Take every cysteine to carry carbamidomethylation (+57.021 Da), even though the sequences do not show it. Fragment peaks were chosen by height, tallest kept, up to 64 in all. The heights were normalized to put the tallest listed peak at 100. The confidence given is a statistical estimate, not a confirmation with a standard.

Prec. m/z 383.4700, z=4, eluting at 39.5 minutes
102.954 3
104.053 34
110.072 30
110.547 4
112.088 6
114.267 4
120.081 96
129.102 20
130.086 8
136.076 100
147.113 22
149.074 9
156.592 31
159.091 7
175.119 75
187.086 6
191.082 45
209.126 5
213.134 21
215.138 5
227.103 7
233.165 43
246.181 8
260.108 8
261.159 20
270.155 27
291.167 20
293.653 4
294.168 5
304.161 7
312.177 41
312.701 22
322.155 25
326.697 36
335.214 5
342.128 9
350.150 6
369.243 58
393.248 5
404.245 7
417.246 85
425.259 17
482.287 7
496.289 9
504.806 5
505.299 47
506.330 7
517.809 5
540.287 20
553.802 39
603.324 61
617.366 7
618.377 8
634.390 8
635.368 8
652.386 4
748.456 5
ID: RRPELIPEDLHR - 0.99
Mods: none | Mass error: +5.4 ppm | Bond coverage: 6 of 11 | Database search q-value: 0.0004 | Observed mass: 1529.851 Da | Order not fixed by the main ion series: R1-E4, I6-E8
Fragment assignments: 175.119 (y1) | 312.177 (y2) | 156.592 (y2²⁺) | 425.259 (y3) | 213.134 (y3²⁺) | 540.287 (y4) | 270.155 (b4²⁺) | 652.386 (b5) | 326.697 (b5²⁺) | 496.289 (b8²⁺) | 553.802 (b9²⁺) | 294.168 (y2-H2O) | 635.368 (b5-NH3) | 342.128 (internal-PED) | 110.072 (H immonium) | 112.088 (R-NH3 immonium)

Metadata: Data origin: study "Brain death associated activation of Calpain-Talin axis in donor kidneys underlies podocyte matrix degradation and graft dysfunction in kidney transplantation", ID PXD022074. Biological source: Homo sapiens. The sample: run type: fraction series; material: kidney cortex biopsy, pooled; fraction: gel slice 05. Digestion: trypsin. Acquired on Q Exactive HF.